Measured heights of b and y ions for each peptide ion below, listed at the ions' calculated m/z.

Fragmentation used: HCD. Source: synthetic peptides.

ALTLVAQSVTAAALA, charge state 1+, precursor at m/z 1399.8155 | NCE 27
399.260 (79) b4
498.329 (97) b5
569.366 (100) b6
697.424 (100) b7
784.456 (89) b8
883.525 (53) b9
984.572 (68) b10
1055.609 (63) b11
1126.647 (75) b12

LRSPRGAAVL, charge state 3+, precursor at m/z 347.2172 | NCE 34
132.102 (74) y1
231.170 (2) y2
270.192 (6) b2
305.693 (11) b5²⁺
334.204 (12) b6²⁺
357.224 (3) b3
369.722 (40) b7²⁺
405.241 (100) b8²⁺
454.775 (9) b9²⁺
738.437 (9) b7
809.474 (16) b8

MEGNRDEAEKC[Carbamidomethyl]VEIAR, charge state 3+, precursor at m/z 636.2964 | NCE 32
175.119 (16) y1
246.156 (9) y2
261.090 (11) b2
318.112 (1) b3
359.240 (20) y3
374.195 (9) y6²⁺
416.666 (3) b7²⁺
438.242 (24) y7²⁺
452.185 (3) b8²⁺
488.283 (50) y4
502.763 (3) y8²⁺
516.706 (4) b9²⁺
538.282 (7) y9²⁺
580.754 (6) b10²⁺
587.351 (58) y5
588.256 (3) b5
602.803 (10) y10²⁺
660.317 (1) y11²⁺
660.769 (25) b11²⁺
703.283 (16) b6
710.303 (7) b12²⁺
747.382 (100) y6
774.825 (1) b13²⁺
795.389 (2) y13²⁺
823.899 (41) y14²⁺
832.325 (17) b7
866.885 (1) b15²⁺
875.477 (16) y7
888.421 (32) y15²⁺
903.362 (22) b8
1032.405 (53) b9
1160.500 (14) b10

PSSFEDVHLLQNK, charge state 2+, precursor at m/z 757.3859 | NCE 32
147.113 (29) y1
185.092 (58) b2
261.156 (100) y2
272.124 (39) b3
376.724 (3) y6²⁺
389.214 (43) y3
419.193 (11) b4
450.198 (15) b8²⁺
502.298 (79) y4
506.740 (14) b9²⁺
548.235 (22) b5
563.282 (4) b10²⁺
615.382 (59) y5
621.828 (8) y10²⁺
627.312 (22) b11²⁺
663.262 (57) b6
665.344 (34) y11²⁺
708.859 (44) y12²⁺
752.441 (88) y6
762.330 (15) b7
851.510 (48) y7
899.389 (53) b8
966.537 (48) y8
1012.473 (39) b9
1095.579 (42) y9
1125.557 (30) b10
1242.648 (25) y10
1253.616 (17) b11
1329.680 (28) y11
1416.712 (26) y12

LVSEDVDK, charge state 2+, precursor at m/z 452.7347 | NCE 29
147.113 (4) y1
213.160 (22) b2
262.140 (6) y2
300.192 (1) b3
346.659 (1) y6²⁺
361.208 (4) y3
396.193 (2) y7²⁺
476.235 (4) y4
605.278 (3) y5
692.310 (100) y6
791.378 (14) y7

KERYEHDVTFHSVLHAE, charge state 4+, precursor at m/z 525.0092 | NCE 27
148.060 (29) y1
219.098 (11) y2
353.680 (1) b5²⁺
356.156 (3) y3
396.704 (4) y7²⁺
422.209 (5) b6²⁺
464.562 (2) y12³⁺
469.241 (2) y4
470.238 (1) y8²⁺
479.723 (4) b7²⁺
481.565 (8) b11³⁺
510.576 (5) b12³⁺
520.762 (100) y9²⁺
543.599 (4) b13³⁺
568.309 (3) y5
570.296 (2) y10²⁺
579.781 (4) b9²⁺
581.293 (4) b14³⁺
626.980 (5) b15³⁺
627.809 (3) y11²⁺
650.659 (4) b16³⁺
653.315 (9) b10²⁺
655.341 (10) y6
656.978 (9) y16³⁺
696.339 (2) y12²⁺
721.844 (3) b11²⁺
765.360 (2) b12²⁺
814.894 (2) b13²⁺
871.436 (5) b14²⁺

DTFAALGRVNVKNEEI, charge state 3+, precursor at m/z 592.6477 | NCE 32
132.102 (14) y1
217.082 (29) b2
261.145 (3) y2
364.150 (11) b3
390.187 (2) y3
435.187 (12) b4
504.230 (5) y4
506.225 (3) b5
550.807 (3) y9²⁺
579.317 (43) y10²⁺
632.325 (12) y5
635.859 (43) y11²⁺
636.857 (4) b12²⁺
671.378 (100) y12²⁺
706.896 (98) y13²⁺
731.393 (3) y6
780.431 (50) y14²⁺
845.436 (4) y7
1045.542 (2) b10
1157.627 (4) y10